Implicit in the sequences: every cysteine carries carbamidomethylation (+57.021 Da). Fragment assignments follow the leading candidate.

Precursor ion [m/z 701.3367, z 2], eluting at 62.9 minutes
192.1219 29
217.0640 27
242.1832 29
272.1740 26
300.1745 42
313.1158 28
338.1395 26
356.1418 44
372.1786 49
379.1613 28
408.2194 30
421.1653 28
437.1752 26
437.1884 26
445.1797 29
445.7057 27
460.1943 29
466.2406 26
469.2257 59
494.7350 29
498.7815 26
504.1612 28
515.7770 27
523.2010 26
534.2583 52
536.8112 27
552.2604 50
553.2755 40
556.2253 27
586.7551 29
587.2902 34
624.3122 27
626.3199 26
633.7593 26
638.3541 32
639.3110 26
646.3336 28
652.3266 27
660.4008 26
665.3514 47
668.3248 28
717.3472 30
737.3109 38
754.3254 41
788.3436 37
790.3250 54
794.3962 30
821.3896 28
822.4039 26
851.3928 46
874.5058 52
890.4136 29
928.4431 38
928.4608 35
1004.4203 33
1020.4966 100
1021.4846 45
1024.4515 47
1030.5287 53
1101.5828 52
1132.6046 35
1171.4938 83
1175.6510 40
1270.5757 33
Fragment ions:
552.26: y5
665.35: y6
794.40: y7
1020.50: y9
737.31: b6
1024.45: b9
1171.49: b10
1270.58: b11
534.26: y5-H2O
356.14: internal-PEE
469.23: internal-PEEI
Candidate: AFYPEEISSM[Oxidation]VL, near certain
Theoretical neutral mass: 1400.6534 Da | Bonds covered: 7 of 11 | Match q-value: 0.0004 | Cleavage: one end was not made by the enzyme | Stretches of unproven order: A1-Y3, P4-E5

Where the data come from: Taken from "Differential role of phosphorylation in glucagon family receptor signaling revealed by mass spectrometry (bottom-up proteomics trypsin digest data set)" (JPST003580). The sample was taken from Homo sapiens. The digestion used trypsin.